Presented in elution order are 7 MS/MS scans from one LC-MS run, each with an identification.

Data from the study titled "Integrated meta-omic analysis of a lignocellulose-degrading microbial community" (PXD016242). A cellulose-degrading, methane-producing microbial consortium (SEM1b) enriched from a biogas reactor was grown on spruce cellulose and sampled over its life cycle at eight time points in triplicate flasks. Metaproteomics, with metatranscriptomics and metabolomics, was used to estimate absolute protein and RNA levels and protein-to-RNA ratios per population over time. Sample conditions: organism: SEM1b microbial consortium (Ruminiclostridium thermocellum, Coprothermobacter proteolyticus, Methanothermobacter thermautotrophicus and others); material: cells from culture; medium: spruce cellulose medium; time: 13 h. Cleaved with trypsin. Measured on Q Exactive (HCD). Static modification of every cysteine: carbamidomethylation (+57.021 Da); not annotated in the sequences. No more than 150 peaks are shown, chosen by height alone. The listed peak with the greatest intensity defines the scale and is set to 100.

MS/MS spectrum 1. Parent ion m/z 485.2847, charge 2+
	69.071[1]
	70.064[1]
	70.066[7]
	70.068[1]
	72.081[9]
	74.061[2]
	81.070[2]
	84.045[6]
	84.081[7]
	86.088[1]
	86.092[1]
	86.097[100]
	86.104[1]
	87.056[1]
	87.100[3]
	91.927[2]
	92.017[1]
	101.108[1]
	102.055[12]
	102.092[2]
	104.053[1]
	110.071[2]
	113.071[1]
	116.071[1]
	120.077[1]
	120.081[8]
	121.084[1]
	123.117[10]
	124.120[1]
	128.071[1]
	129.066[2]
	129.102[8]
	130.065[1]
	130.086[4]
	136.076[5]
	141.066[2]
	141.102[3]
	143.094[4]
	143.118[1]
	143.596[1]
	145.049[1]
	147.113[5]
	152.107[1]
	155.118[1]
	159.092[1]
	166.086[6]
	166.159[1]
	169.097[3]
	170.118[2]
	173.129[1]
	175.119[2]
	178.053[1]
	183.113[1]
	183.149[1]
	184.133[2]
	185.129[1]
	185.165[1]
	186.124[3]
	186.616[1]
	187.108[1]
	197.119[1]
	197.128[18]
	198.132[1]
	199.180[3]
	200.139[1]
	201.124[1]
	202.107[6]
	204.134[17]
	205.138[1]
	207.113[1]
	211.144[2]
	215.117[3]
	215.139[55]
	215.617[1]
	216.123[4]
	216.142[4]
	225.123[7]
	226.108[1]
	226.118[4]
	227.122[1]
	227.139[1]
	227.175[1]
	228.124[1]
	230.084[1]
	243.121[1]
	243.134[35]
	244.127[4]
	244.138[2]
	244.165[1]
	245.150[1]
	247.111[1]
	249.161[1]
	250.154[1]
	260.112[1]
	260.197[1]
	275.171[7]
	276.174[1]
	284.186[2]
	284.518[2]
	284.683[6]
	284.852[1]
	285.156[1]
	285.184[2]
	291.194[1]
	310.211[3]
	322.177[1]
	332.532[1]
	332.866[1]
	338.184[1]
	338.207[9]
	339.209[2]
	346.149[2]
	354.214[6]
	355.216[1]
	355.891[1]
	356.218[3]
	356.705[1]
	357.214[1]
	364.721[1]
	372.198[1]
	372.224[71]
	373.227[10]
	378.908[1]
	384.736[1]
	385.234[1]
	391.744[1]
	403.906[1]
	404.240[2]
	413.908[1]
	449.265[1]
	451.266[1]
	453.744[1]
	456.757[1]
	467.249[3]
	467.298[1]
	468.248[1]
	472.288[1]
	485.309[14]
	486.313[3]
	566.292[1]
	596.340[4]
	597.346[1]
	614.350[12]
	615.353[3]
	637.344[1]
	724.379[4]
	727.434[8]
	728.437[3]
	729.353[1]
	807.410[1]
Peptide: ELLELPAGK (prob. 98%)
Backbone bonds with an ion: 6 of 8
Identified fragments:
m/z 70.066: immonium P
m/z 84.045: immonium E-H2O
m/z 84.081: immonium K-NH3
m/z 86.097: immonium L/I
m/z 87.100: immonium L/I+i
m/z 101.108: immonium K
m/z 102.055: a1
m/z 129.066: internal-AG
m/z 129.102: y1-H2O
m/z 130.086: y1-NH3
m/z 141.102: internal-PA-CO
m/z 147.113: y1
m/z 169.097: internal-PA
m/z 183.149: internal-LP-CO
m/z 186.124: y2-H2O
m/z 186.616: y4^2
m/z 187.108: y2-NH3
m/z 199.180: internal-LL-CO
m/z 204.134: y2
m/z 205.138: y2+i
m/z 211.144: internal-LP
m/z 215.139: a2
m/z 216.142: a2+i
m/z 225.123: b2-H2O
m/z 226.118: internal-PAG
m/z 227.122: internal-PAG+i
m/z 227.175: internal-LL
m/z 243.134: b2
m/z 244.138: b2+i
m/z 275.171: y3
m/z 276.174: y3+i
m/z 338.207: b3-H2O
m/z 339.209: b3-H2O+i
m/z 354.214: y4-H2O
m/z 355.216: y4-H2O+i
m/z 356.218: b3
m/z 372.224: y4
m/z 373.227: y4+i
m/z 467.249: b4-H2O
m/z 596.340: y6-H2O
m/z 597.346: y6-H2O+i
m/z 614.350: y6
m/z 615.353: y6+i
m/z 727.434: y7
m/z 728.437: y7+i

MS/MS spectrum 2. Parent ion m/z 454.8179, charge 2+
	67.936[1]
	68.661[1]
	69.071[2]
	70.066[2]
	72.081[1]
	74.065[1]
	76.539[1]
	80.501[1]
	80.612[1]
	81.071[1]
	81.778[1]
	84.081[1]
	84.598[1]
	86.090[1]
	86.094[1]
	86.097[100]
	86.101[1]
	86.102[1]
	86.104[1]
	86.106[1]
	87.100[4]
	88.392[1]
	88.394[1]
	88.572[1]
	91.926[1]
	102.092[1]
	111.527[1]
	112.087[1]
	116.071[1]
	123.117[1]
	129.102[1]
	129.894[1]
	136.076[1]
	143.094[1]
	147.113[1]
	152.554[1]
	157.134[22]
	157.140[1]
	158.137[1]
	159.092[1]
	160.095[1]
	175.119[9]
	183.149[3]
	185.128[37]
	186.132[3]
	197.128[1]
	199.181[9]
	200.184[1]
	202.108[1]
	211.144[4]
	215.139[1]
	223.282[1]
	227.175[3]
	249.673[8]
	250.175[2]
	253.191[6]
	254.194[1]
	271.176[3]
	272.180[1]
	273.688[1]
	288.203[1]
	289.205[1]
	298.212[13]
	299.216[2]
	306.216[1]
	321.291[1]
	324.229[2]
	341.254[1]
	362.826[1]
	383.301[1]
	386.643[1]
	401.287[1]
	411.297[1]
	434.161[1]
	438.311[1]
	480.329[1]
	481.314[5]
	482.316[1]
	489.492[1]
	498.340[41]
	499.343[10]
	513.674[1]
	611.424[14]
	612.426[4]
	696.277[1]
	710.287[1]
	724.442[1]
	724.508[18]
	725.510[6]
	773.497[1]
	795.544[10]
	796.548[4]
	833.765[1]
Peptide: IAIIPILR (prob. 99%)
Backbone bonds with an ion: 7 of 7 | Taxon: Coprothermobacter proteolyticus
Identified fragments:
m/z 70.066: immonium P
m/z 86.097: immonium L/I
m/z 112.087: immonium R-NH3
m/z 157.134: a2
m/z 158.137: a2+i
m/z 175.119: y1
m/z 183.149: internal-IP-CO
m/z 185.128: b2
m/z 186.132: b2+i
m/z 199.181: internal-II-CO
m/z 200.184: internal-II-CO+i
m/z 211.144: internal-IP
m/z 227.175: internal-II
m/z 249.673: y4^2
m/z 250.175: y4^2+i
m/z 271.176: y2-NH3
m/z 272.180: y2-NH3+i
m/z 288.203: y2
m/z 289.205: y2+i
m/z 298.212: b3
m/z 299.216: b3+i
m/z 306.216: y5^2
m/z 324.229: internal-IIP
m/z 383.301: a4
m/z 401.287: y3
m/z 411.297: b4
m/z 480.329: y4-H2O
m/z 481.314: y4-NH3
m/z 482.316: y4-NH3+i
m/z 498.340: y4
m/z 499.343: y4+i
m/z 611.424: y5
m/z 612.426: y5+i
m/z 724.508: y6
m/z 725.510: y6+i
m/z 795.544: y7
m/z 796.548: y7+i

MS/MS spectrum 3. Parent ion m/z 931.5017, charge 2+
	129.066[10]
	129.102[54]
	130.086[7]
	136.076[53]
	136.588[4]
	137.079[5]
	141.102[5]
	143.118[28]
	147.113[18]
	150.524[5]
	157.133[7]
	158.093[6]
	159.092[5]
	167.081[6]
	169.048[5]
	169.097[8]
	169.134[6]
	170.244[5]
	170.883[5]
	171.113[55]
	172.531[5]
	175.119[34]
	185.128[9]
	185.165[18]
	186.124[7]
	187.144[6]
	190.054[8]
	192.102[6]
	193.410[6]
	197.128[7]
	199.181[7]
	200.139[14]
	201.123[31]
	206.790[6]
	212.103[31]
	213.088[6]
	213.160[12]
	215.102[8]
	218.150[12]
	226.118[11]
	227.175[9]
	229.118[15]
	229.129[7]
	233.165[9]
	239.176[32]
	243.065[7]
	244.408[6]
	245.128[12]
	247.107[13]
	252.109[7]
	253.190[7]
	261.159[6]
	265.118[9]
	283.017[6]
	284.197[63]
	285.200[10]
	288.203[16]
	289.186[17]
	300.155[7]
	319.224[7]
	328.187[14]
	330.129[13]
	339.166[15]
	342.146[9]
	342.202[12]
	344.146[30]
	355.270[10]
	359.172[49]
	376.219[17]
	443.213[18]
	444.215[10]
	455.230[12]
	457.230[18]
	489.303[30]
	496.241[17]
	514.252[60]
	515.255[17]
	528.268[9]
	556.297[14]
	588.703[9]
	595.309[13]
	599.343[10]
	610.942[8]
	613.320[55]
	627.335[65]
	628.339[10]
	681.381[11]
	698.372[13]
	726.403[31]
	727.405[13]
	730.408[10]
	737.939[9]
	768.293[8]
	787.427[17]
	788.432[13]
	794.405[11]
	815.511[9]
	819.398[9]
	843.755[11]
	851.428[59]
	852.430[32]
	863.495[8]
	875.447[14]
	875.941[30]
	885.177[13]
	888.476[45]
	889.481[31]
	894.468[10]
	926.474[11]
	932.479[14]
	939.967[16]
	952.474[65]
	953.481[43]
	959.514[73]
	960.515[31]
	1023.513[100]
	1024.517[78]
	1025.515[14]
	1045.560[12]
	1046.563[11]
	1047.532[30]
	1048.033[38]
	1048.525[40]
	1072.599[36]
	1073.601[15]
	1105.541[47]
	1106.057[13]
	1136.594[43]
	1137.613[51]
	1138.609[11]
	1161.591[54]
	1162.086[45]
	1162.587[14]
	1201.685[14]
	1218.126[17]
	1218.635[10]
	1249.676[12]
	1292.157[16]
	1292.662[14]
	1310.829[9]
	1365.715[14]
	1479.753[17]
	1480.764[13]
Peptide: VDDAIIVLVDDVVYTGR (prob. 98%)
Backbone bonds with an ion: 7 of 16 | Taxon: Coprothermobacter proteolyticus
Identified fragments:
m/z 136.076: immonium Y
m/z 137.079: immonium Y+i
m/z 158.093: y1-NH3
m/z 175.119: y1
m/z 215.102: b2
m/z 300.155: internal-DAI
m/z 328.187: internal-LVD
m/z 330.129: b3
m/z 443.213: internal-LVDD
m/z 444.215: internal-LVDD+i
m/z 496.241: b5-H2O
m/z 514.252: b5
m/z 515.255: b5+i
m/z 599.343: a6
m/z 627.335: b6
m/z 628.339: b6+i
m/z 726.403: b7
m/z 727.405: b7+i
m/z 1023.513: y9
m/z 1024.517: y9+i
m/z 1025.515: y9+2i
m/z 1136.594: y10
m/z 1249.676: b12-H2O

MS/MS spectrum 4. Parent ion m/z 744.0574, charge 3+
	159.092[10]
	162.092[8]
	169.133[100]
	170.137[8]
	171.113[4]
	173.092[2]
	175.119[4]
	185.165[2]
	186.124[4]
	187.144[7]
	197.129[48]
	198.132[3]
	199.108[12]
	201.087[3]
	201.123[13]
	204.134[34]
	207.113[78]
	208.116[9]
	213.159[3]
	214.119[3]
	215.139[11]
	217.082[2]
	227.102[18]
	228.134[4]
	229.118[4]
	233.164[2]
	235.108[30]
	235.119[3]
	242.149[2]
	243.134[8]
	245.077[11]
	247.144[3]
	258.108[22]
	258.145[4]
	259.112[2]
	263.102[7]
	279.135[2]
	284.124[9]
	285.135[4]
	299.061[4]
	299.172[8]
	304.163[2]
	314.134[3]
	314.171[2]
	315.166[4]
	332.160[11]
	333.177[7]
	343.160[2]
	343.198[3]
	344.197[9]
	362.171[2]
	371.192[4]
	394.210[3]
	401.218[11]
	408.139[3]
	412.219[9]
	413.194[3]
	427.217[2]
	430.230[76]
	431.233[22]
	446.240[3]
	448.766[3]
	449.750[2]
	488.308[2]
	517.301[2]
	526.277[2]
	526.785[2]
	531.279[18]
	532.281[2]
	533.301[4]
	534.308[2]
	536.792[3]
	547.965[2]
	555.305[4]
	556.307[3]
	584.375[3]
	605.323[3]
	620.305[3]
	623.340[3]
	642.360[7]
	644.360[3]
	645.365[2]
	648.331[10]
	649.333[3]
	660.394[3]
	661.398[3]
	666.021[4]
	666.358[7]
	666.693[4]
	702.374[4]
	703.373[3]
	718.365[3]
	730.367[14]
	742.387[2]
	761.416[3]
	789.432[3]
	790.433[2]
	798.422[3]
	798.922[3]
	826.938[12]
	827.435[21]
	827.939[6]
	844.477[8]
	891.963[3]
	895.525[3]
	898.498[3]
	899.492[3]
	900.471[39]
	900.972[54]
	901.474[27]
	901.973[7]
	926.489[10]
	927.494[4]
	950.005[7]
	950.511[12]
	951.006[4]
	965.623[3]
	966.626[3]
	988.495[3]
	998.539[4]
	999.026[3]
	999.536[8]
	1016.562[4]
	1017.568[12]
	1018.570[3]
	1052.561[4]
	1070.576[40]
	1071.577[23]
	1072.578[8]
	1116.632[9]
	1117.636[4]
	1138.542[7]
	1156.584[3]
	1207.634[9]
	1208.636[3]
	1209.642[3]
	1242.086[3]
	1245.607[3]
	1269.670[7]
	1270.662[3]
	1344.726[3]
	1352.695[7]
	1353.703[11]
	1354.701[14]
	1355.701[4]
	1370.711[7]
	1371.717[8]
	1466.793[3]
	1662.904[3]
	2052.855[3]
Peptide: SFPVFGIQFHPESILTPEGK (prob. 99%)
Backbone bonds with an ion: 14 of 19 | Taxon: Acetivibrio thermocellus
Identified fragments:
m/z 169.133: internal-PV-CO
m/z 170.137: internal-PV-CO+i
m/z 171.113: internal-GI
m/z 186.124: y2-H2O
m/z 187.144: internal-LT-CO
m/z 197.129: internal-PV
m/z 198.132: internal-PV+i
m/z 199.108: internal-TP
m/z 201.123: internal-SI
m/z 204.134: y2
m/z 207.113: a2
m/z 208.116: a2+i
m/z 215.139: internal-LT
m/z 217.082: internal-ES
m/z 227.102: internal-PE
m/z 235.108: b2
m/z 235.119: internal-HP
m/z 242.149: internal-IQ
m/z 247.144: internal-VF
m/z 284.124: internal-PEG
m/z 285.135: internal-FH
m/z 299.172: internal-GIQ
m/z 304.163: a3
m/z 314.134: internal-PES
m/z 314.171: y6-NH3^2
m/z 315.166: y3-H2O
m/z 332.160: b3
m/z 333.177: y3
m/z 344.197: internal-FPV
m/z 401.218: internal-PVFG
m/z 412.219: y4-H2O
m/z 413.194: internal-QFH
m/z 427.217: internal-PESI
m/z 430.230: y4
m/z 431.233: y4+i
m/z 446.240: internal-FGIQ
m/z 526.277: internal-IQFH
m/z 526.785: y10-H2O^2
m/z 531.279: y5
m/z 532.281: y5+i
m/z 642.360: internal-PVFGIQ
m/z 644.360: y6
m/z 645.365: y6+i
m/z 666.021: y18^3
m/z 666.358: y18^3+i
m/z 666.693: y18^3+2i
m/z 798.422: y14^2
m/z 798.922: y14^2+i
m/z 826.938: y15^2
m/z 827.435: y15^2+i
m/z 827.939: y15^2+2i
m/z 844.477: y8
m/z 891.963: b16-H2O^2
m/z 900.471: y16^2
m/z 900.972: b16^2
m/z 901.474: b16^2+i
m/z 901.973: b16^2+2i
m/z 950.005: y17^2
m/z 950.511: y17^2+i
m/z 951.006: y17^2+2i
m/z 998.539: y18^2
m/z 1052.561: y10-H2O
m/z 1070.576: y10
m/z 1071.577: y10+i
m/z 1072.578: y10+2i
m/z 1207.634: y11
m/z 1208.636: y11+i
m/z 1209.642: y11+2i
m/z 1354.701: y12
m/z 1355.701: y12+i

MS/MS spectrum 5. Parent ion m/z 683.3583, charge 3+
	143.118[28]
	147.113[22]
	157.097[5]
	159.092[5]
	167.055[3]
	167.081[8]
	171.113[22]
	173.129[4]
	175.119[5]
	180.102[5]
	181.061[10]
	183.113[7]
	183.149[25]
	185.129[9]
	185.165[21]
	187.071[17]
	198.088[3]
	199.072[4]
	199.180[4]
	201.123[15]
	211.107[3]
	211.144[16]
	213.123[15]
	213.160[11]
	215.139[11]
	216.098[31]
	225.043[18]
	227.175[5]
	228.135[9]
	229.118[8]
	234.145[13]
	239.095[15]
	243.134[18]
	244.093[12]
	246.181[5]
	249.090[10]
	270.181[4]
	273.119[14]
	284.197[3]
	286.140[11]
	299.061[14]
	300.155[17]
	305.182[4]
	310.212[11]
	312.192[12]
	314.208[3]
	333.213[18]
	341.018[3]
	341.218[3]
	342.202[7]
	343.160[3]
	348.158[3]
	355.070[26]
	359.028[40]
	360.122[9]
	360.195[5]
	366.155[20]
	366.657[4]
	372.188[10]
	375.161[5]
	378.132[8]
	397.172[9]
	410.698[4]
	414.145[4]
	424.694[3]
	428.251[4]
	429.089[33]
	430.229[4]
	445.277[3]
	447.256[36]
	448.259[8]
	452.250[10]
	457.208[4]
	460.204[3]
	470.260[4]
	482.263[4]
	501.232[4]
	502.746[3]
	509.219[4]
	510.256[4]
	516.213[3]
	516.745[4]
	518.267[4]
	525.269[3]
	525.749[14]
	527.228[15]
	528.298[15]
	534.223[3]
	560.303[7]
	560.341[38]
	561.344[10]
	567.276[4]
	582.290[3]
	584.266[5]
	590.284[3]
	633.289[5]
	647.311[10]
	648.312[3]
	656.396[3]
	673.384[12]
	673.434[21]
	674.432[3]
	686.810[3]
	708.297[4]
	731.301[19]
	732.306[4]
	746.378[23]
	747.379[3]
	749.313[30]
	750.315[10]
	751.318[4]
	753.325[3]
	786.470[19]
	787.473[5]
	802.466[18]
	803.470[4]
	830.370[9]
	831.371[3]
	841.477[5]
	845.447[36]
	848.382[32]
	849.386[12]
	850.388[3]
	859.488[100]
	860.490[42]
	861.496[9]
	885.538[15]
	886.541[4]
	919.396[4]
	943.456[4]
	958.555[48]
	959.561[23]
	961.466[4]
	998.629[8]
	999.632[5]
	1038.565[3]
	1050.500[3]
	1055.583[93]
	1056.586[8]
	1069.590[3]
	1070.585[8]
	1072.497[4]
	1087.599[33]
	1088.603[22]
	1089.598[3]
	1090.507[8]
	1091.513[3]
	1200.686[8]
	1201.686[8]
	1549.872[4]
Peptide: SQGVETM[Oxidation]VLEVGELLNSVK (prob. 99%)
Backbone bonds with an ion: 15 of 18 | Taxon: Acetivibrio thermocellus
Identified fragments:
m/z 147.113: y1
m/z 198.088: b2-H2O
m/z 199.072: b2-NH3
m/z 216.098: b2
m/z 246.181: y2
m/z 273.119: b3
m/z 286.140: internal-GVE
m/z 300.155: internal-GEL
m/z 333.213: y3
m/z 341.218: internal-LLN
m/z 342.202: internal-VLE
m/z 348.158: internal-TM[Oxidation]V
m/z 360.122: internal-ETM[Oxidation]-H2O
m/z 360.195: internal-M[Oxidation]VL
m/z 372.188: b4
m/z 378.132: internal-ETM[Oxidation]
m/z 428.251: internal-LLNS
m/z 430.229: y4-NH3
m/z 447.256: y4
m/z 448.259: y4+i
m/z 470.260: internal-ELLN
m/z 501.232: b5
m/z 560.341: y5
m/z 561.344: y5+i
m/z 584.266: b6-H2O
m/z 656.396: y6-NH3
m/z 731.301: b7-H2O
m/z 732.306: b7-H2O+i
m/z 749.313: b7
m/z 750.315: b7+i
m/z 751.318: b7+2i
m/z 802.466: y7
m/z 803.470: y7+i
m/z 830.370: b8-H2O
m/z 831.371: b8-H2O+i
m/z 841.477: y8-H2O
m/z 848.382: b8
m/z 849.386: b8+i
m/z 850.388: b8+2i
m/z 859.488: y8
m/z 860.490: y8+i
m/z 861.496: y8+2i
m/z 943.456: b9-H2O
m/z 958.555: y9
m/z 959.561: y9+i
m/z 961.466: b9
m/z 1069.590: y10-H2O
m/z 1072.497: b10-H2O
m/z 1087.599: y10
m/z 1088.603: y10+i
m/z 1089.598: y10+2i
m/z 1090.507: b10
m/z 1091.513: b10+i
m/z 1200.686: y11
m/z 1201.686: y11+i

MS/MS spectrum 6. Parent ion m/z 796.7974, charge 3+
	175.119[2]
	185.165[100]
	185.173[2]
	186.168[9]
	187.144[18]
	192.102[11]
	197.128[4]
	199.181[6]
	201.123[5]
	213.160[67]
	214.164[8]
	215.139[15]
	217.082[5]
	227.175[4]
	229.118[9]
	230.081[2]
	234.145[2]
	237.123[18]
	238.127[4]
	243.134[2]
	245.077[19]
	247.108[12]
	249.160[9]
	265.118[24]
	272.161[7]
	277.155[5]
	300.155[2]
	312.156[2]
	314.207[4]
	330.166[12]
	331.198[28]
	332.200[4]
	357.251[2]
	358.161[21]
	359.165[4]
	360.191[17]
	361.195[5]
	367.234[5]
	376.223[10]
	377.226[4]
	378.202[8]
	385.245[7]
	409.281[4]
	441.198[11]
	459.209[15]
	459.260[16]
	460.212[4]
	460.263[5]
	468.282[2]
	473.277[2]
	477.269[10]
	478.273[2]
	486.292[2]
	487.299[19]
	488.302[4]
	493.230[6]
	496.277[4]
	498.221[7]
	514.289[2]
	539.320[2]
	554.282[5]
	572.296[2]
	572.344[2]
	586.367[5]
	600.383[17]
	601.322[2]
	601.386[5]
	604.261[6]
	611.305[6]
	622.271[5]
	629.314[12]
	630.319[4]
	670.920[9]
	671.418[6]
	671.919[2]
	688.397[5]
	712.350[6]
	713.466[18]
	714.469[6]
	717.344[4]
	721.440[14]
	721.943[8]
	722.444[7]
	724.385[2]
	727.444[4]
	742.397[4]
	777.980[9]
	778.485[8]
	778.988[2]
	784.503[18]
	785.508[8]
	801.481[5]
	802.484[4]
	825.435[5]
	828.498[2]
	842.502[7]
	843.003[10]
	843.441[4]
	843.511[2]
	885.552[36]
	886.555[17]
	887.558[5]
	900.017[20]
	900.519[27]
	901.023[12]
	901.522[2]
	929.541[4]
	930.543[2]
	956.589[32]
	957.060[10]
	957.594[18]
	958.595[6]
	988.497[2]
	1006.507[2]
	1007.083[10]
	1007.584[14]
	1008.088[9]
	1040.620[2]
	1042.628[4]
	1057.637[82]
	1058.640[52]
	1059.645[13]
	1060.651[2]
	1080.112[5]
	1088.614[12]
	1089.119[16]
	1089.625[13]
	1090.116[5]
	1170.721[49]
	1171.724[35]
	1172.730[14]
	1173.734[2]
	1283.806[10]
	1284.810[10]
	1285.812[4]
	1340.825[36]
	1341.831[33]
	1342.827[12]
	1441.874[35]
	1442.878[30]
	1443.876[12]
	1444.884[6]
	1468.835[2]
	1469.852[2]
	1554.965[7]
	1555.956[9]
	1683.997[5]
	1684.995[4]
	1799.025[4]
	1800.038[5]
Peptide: VLYTIDELTGLITATALLRPSK (prob. 99%)
Backbone bonds with an ion: 19 of 21 | Taxon: Tepidanaerobacter acetatoxydans
Identified fragments:
m/z 185.165: a2
m/z 186.168: a2+i
m/z 187.144: internal-TI-CO
m/z 197.128: internal-TI-H2O
m/z 199.181: internal-LI-CO
m/z 201.123: internal-ID-CO
m/z 213.160: b2
m/z 214.164: b2+i
m/z 215.139: internal-TI
m/z 217.082: internal-DE-CO
m/z 227.175: internal-LI
m/z 229.118: internal-ID
m/z 234.145: y2
m/z 237.123: internal-YT-CO
m/z 238.127: internal-YT-CO+i
m/z 243.134: internal-EL
m/z 245.077: internal-DE
m/z 247.108: internal-YT-H2O
m/z 249.160: internal-LY-CO
m/z 265.118: internal-YT
m/z 272.161: internal-LTG
m/z 277.155: internal-LY
m/z 312.156: internal-TID-H2O
m/z 330.166: internal-TID
m/z 331.198: y3
m/z 332.200: y3+i
m/z 358.161: internal-IDE
m/z 359.165: internal-IDE+i
m/z 360.191: internal-LYT-H2O
m/z 361.195: internal-LYT-H2O+i
m/z 376.223: b3
m/z 377.226: b3+i
m/z 378.202: internal-LYT
m/z 385.245: internal-LTGL
m/z 459.209: internal-TIDE
m/z 459.260: b4-H2O
m/z 460.212: internal-TIDE+i
m/z 460.263: b4-H2O+i
m/z 477.269: b4
m/z 478.273: b4+i
m/z 487.299: y4
m/z 488.302: y4+i
m/z 493.230: internal-YTID
m/z 572.344: b5-H2O
m/z 600.383: y5
m/z 601.386: y5+i
m/z 670.920: y13^2
m/z 671.418: y13^2+i
m/z 671.919: y13^2+2i
m/z 713.466: y6
m/z 714.469: y6+i
m/z 721.440: y14^2
m/z 721.943: y14^2+i
m/z 722.444: y14^2+2i
m/z 777.980: y15^2
m/z 778.485: y15^2+i
m/z 778.988: y15^2+2i
m/z 784.503: y7
m/z 785.508: y7+i
m/z 842.502: y16^2
m/z 843.003: y16^2+i
m/z 843.511: y16^2+2i
m/z 885.552: y8
m/z 886.555: y8+i
m/z 887.558: y8+2i
m/z 900.017: y17^2
m/z 900.519: y17^2+i
m/z 901.023: y17^2+2i
m/z 901.522: y17^2+3i
m/z 956.589: y9
m/z 957.594: y9+i
m/z 958.595: y9+2i
m/z 1007.083: y19^2
m/z 1007.584: y19^2+i
m/z 1008.088: y19^2+2i
m/z 1057.637: y10
m/z 1058.640: y10+i
m/z 1059.645: y10+2i
m/z 1060.651: y10+3i
m/z 1088.614: y20^2
m/z 1089.119: y20^2+i
m/z 1089.625: y20^2+2i
m/z 1170.721: y11
m/z 1171.724: y11+i
m/z 1172.730: y11+2i
m/z 1173.734: y11+3i
m/z 1283.806: y12
m/z 1284.810: y12+i
m/z 1285.812: y12+2i
m/z 1340.825: y13
m/z 1341.831: y13+i
m/z 1342.827: y13+2i
m/z 1441.874: y14
m/z 1442.878: y14+i
m/z 1443.876: y14+2i
m/z 1444.884: y14+3i
m/z 1554.965: y15
m/z 1555.956: y15+i
m/z 1683.997: y16
m/z 1684.995: y16+i
m/z 1799.025: y17
m/z 1800.038: y17+i

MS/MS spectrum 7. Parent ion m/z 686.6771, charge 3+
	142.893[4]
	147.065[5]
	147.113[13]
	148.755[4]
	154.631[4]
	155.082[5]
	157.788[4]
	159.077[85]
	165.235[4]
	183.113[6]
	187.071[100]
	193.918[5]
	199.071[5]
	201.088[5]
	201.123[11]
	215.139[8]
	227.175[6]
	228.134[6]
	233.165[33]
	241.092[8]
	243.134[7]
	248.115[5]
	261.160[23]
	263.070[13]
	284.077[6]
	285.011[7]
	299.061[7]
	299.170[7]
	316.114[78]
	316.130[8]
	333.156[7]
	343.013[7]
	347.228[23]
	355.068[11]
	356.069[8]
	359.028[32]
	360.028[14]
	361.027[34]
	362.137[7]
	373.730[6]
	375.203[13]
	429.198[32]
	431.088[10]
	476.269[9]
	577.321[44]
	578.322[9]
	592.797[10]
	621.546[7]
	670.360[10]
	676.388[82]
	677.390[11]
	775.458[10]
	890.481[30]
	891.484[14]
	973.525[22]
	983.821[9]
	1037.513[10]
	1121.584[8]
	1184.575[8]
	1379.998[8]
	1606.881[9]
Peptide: DAELFLNAFM[Oxidation]DVVTETVK (prob. 99%)
Backbone bonds with an ion: 12 of 17 | Taxon: Coprothermobacter proteolyticus
Identified fragments:
m/z 147.113: y1
m/z 159.077: a2
m/z 183.113: internal-VT-H2O
m/z 187.071: b2
m/z 201.088: internal-AE
m/z 201.123: internal-VT
m/z 215.139: internal-EL-CO
m/z 228.134: internal-LN
m/z 233.165: internal-LF-CO
m/z 243.134: internal-EL
m/z 261.160: internal-LF
m/z 263.070: internal-M[Oxidation]D
m/z 299.170: internal-LNA
m/z 316.114: b3
m/z 333.156: internal-NAF
m/z 347.228: y3
m/z 362.137: internal-M[Oxidation]DV
m/z 375.203: internal-FLN
m/z 429.198: b4
m/z 476.269: y4
m/z 577.321: y5
m/z 578.322: y5+i
m/z 592.797: y10^2
m/z 676.388: y6
m/z 677.390: y6+i
m/z 775.458: y7
m/z 890.481: y8
m/z 891.484: y8+i
m/z 973.525: y9-CH4SO
m/z 1037.513: y9